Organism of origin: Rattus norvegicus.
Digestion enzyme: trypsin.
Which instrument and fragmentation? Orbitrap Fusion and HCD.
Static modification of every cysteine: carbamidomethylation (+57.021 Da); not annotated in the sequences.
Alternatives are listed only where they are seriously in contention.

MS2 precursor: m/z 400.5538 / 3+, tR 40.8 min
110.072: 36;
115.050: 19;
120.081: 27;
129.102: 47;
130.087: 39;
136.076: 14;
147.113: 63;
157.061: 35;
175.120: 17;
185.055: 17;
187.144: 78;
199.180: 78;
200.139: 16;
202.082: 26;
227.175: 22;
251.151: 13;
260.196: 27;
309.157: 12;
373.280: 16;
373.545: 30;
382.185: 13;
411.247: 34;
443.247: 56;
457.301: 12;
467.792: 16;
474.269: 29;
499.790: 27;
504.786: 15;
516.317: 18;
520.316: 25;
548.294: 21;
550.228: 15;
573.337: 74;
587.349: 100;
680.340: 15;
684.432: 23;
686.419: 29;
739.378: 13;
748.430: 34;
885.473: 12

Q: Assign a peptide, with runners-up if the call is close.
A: SNLHDIM(ox)LLK
Confidence: highly likely, 85%
Lower-ranked matches: SNIHDIM(ox)LLK, less likely, 15%

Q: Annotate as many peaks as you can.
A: 199.180 (int. LL-CO), 187.144 (y3 2+), 147.113 (y1), 443.247 (y7 2+), 129.102 (y1-H2O), 130.087 (y1-NH3), 110.072 (immonium H), 748.430 (y6), 411.247 (y7-CH4SO 2+), 260.196 (y2), 499.790 (y8 2+), 202.082 (b2), 520.316 (y4), 684.432 (y6-CH4SO), 227.175 (int. LL), 548.294 (y9-NH3 2+), 185.055 (b2-NH3), 373.280 (y3), 467.792 (y8-CH4SO 2+), 680.340 (b6), 550.228 (b5-NH3), 251.151 (int. LH)

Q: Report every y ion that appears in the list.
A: y1, y2, y3, y4, y6, y7 and y8.

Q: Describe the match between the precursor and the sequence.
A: Calculated m/z 400.5533 implies an error of +1.3 ppm.